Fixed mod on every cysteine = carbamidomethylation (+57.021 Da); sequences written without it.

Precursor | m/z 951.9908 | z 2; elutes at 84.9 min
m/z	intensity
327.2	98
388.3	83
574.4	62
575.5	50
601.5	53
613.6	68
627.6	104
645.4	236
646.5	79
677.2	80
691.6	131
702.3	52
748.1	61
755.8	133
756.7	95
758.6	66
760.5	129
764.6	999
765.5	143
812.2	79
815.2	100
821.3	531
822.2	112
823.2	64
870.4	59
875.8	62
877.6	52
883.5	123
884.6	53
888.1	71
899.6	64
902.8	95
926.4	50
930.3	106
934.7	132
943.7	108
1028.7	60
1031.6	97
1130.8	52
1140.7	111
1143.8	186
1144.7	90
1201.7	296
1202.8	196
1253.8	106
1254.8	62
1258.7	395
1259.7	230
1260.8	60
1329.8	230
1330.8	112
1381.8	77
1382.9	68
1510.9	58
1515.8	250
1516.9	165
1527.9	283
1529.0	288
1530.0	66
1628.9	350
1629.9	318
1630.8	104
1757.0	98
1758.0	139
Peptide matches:
* VYLPNDAVRDDAWLQK (confident)
Modified residues: none; Error: +1.8 ppm; Explained intensity: 69%; Backbone bonds with an ion: 13 of 15; Neutral mass: 1901.967 Da
Annotated peaks: {"y3": 388.3, "y4": 574.4, "y10^2": 601.5, "y5": 645.4, "y5 13C": 646.5, "b13^2": 758.6, "y6": 760.5, "y13^2": 764.6, "y14-18^2": 812.2, "b14^2": 815.2, "y14^2": 821.3, "y15^2": 902.8, "b9": 1028.7, "y8": 1031.6, "y9": 1130.8, "b10": 1143.8, "b10 13C": 1144.7, "y10": 1201.7, "y10 13C": 1202.8, "b11": 1258.7, "b11 13C": 1259.7, "b12": 1329.8, "b12 13C": 1330.8, "y13-17": 1510.9, "b13": 1515.8, "b13 13C": 1516.9, "y13": 1527.9, "y13 13C": 1529.0, "b14": 1628.9, "b14 13C": 1629.9, "b15": 1757.0}

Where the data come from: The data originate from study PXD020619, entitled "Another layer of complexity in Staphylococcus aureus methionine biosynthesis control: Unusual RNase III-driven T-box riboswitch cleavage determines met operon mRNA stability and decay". Material from Staphylococcus aureus subsp. aureus str. Newman was analysed. The sample: strain: Newman; material: cells; medium: chemically defined medium without methionine; treatment: methionine addition after methionine deprivation; dose: 10 mM methionine; time: 240 min after methionine addition; method: Orbitrap Elite, label-free. Cleavage enzyme: trypsin. Note that fragmentation was by CID. The fragment scans are low resolution (about ±0.5 m/z).